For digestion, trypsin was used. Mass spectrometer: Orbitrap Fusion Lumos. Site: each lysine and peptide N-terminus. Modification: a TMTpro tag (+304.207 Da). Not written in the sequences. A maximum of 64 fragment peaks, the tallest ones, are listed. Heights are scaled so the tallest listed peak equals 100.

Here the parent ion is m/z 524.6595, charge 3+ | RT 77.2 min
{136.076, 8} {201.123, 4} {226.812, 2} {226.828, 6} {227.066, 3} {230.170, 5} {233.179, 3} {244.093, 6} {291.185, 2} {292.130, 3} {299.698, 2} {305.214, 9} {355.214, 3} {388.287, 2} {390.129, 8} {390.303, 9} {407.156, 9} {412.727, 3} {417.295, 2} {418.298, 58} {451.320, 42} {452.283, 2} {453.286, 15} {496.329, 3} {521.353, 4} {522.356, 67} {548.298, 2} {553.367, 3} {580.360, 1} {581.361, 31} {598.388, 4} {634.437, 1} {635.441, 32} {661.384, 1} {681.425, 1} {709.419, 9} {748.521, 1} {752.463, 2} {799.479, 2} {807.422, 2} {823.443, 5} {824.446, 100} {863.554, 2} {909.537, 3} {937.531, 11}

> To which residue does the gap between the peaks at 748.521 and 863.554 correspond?
The match is aspartate (D): gap 115.033, residue mass 115.027.

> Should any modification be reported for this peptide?
The answer is no.

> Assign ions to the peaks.
451.320 → y1 +K
522.356 → y2 +A
635.441 → y3 +L
748.521 → y4 +I
863.554 → y5 +D
418.298 → b1 +I
581.361 → b2 +Y
709.419 → b3 +Q
824.446 → b4 +D
937.531 → b5 +I
807.422 → b4-NH3
390.303 → a1
553.367 → a2
681.425 → a3
909.537 → a5
244.093 → int(QD)
292.130 → int(YQ)
407.156 → int(YQD)
136.076 → imm. Y
305.214 → tag ion

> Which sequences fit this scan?
IYQDILAK [confident]

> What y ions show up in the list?
y1, y2, y3, y4 and y5.

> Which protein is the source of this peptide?
Uncharacterized protein (Bd0334, Q6MQW8), residues 369 to 376.